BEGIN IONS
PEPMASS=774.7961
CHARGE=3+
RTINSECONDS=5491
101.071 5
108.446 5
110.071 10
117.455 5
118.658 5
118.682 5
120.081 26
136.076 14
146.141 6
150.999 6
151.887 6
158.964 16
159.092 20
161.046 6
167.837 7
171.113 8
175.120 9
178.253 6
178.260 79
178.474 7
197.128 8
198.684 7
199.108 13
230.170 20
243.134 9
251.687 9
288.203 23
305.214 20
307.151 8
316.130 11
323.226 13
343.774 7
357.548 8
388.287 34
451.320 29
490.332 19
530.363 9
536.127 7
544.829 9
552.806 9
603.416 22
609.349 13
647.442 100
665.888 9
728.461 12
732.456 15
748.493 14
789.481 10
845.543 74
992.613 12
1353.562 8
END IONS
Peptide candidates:
1. IGK(tmtpro)LEGWELFPTPK(tmtpro)V - almost certain
PTMs: a TMTpro tag on K3 and a TMTpro tag on K14; Elemental formula: C99[13C]14H178N20[15N]4O27; Intensity explained: 44%; Backbone bonds with an ion: 8 of 14; Neutral mass: 2321.366 Da; Order not fixed by the main ion series: I1-G2, L4-E5, G6-W7, F10-P11, P13-V15
Labelled peaks:
mz,ion
120.081,imm(F)
159.092,imm(W)
171.113,b2
305.214,cleaved tag
544.829,b7++
603.416,b3
609.349,b8++
647.442,y3
665.888,b9++
728.461,internal-PTPK(tmtpro)
732.456,internal-GK(tmtpro)LE
748.493,y4
845.543,b5
992.613,y6

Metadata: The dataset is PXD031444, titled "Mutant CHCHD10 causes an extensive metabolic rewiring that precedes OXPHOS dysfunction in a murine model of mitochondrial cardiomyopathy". The sample material stems from Mus musculus. Sample details: material: heart. Protease: trypsin. Peptides were fragmented with HCD and the spectra were recorded on Orbitrap Fusion Lumos.